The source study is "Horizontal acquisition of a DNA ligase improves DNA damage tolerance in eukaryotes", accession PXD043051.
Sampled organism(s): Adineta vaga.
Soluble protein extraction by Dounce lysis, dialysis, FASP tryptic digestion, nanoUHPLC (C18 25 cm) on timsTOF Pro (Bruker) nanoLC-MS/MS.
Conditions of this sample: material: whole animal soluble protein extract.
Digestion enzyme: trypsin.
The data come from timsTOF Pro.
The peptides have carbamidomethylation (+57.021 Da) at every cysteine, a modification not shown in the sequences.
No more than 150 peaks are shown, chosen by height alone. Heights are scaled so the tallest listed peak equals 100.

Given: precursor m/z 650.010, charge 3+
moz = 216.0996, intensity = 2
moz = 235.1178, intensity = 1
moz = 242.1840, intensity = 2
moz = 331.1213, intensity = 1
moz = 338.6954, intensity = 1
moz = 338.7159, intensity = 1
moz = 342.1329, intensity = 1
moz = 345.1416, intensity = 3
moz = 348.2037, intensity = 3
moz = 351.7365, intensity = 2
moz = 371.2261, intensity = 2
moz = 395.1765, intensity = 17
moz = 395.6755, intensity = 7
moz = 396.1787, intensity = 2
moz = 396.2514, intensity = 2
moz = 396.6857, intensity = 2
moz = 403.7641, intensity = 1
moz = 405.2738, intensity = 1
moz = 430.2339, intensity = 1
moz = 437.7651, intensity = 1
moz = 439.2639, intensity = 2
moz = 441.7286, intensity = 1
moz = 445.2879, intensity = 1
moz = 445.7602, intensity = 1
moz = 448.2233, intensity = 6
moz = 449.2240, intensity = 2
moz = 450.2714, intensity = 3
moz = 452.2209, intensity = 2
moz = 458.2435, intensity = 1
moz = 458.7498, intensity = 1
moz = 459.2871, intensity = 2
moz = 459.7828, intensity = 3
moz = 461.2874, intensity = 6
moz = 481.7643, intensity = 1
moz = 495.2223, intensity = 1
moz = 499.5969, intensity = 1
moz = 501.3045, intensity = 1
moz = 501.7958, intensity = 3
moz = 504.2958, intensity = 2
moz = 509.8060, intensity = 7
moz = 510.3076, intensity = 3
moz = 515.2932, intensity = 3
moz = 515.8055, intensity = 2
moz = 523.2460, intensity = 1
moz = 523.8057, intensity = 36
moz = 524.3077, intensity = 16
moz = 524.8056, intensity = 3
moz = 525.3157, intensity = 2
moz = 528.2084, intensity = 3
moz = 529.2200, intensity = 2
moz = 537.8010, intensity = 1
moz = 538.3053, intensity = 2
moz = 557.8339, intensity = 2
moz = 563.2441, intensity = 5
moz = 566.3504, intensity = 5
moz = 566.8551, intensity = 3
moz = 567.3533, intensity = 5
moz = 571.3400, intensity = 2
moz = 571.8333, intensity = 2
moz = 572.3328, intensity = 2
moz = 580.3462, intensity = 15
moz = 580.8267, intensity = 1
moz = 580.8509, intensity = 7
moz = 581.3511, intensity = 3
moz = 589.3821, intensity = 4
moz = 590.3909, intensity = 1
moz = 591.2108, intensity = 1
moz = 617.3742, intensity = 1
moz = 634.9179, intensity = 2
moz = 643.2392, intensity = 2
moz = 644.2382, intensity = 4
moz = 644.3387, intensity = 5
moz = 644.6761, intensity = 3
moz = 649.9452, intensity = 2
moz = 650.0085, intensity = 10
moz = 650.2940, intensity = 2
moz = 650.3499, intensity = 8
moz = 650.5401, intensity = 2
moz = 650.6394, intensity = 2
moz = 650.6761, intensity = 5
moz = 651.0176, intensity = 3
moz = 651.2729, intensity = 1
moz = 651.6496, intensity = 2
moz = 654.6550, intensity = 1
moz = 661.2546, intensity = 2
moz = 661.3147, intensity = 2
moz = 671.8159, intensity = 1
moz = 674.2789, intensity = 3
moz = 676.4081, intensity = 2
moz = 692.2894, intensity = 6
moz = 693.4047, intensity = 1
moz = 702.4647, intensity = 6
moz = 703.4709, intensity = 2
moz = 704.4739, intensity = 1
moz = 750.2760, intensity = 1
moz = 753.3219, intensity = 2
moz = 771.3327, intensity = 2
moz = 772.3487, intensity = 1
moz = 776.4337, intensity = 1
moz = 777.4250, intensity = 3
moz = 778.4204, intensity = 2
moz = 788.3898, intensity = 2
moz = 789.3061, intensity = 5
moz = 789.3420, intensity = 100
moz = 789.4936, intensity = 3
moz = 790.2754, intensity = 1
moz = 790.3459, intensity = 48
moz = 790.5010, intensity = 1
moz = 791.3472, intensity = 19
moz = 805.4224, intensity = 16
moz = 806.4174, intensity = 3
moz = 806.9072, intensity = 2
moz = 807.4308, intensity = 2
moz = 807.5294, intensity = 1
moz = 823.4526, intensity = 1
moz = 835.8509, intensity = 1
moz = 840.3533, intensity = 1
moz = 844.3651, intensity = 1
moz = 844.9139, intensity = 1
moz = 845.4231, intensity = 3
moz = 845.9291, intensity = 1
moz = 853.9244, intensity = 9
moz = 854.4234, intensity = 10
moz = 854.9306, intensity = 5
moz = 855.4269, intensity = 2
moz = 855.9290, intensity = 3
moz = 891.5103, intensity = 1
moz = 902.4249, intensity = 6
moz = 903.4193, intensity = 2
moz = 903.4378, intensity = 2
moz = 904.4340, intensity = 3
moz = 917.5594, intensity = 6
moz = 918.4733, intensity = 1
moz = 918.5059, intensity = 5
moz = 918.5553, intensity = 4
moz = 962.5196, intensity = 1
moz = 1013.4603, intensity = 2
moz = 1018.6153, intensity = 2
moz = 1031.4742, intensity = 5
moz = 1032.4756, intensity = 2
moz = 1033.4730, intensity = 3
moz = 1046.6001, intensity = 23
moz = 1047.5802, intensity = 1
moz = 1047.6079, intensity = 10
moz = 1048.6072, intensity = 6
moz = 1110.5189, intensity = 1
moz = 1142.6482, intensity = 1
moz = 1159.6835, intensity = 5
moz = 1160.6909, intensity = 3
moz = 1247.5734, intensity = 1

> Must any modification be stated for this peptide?
No modification to report.

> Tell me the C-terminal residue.
K, lysine.

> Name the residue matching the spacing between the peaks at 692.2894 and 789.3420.
For a gap of 97.0526, the match is proline (P), with residue mass 97.0528.

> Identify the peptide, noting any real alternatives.
LKPHLLSQEIPEDWDK
ID confidence: 0.99

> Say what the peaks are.
216.10,y3-NH3²⁺
235.12,int(PH)
242.18,b2
342.13,int(PED)
345.14,int(SQE)
348.20,int(PHL)
351.74,b6²⁺
395.18,y6²⁺
395.68,y6²⁺ iso1
396.18,y6²⁺ iso2
448.22,y3
449.22,y3 iso1
450.27,b8-H2O²⁺
459.29,b8²⁺
461.29,int(PHLL)
515.29,b9-NH3²⁺
523.81,b9²⁺
524.31,b9²⁺ iso1
524.81,b9²⁺ iso2
528.21,int(PEDW)
563.24,y4
571.34,b10-H2O²⁺
571.83,b10-NH3²⁺
572.33,b10-NH3²⁺ iso1
580.35,b10²⁺
580.85,b10²⁺ iso1
581.35,b10²⁺ iso2
589.38,b5
590.39,b5 iso1
643.24,int(PEDWD)
644.34,p-NH3³⁺
644.68,p-NH3³⁺ iso1
650.01,p³⁺
671.82,y11-NH3²⁺
674.28,y5-H2O
692.29,y5
693.40,b12²⁺
702.46,b6
703.47,b6 iso1
704.47,b6 iso2
771.33,y6-H2O
789.34,y6
789.49,b7
790.35,y6 iso1
790.50,b7 iso1
791.35,y6 iso2
844.91,y14-H2O²⁺
845.42,y14-NH3²⁺
845.93,y14-NH3²⁺ iso1
853.92,y14²⁺
854.42,y14²⁺ iso1
854.93,y14²⁺ iso2
855.43,y14²⁺ iso3
902.42,y7
917.56,b8
918.56,b8 iso1
1013.46,y8-H2O
1031.47,y8
1032.48,y8 iso1
1046.60,b9
1047.61,b9 iso1
1048.61,b9 iso2
1142.65,b10-NH3
1159.68,b10
1160.69,b10 iso1

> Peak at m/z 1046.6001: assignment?
Peak m/z 1046.6001 -> b9: the first 9 residues (LKPHLLSQE), charge 1+.

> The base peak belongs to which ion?
m/z 789.3420 represents y6, namely the last 6 residues (PEDWDK), charge 1+.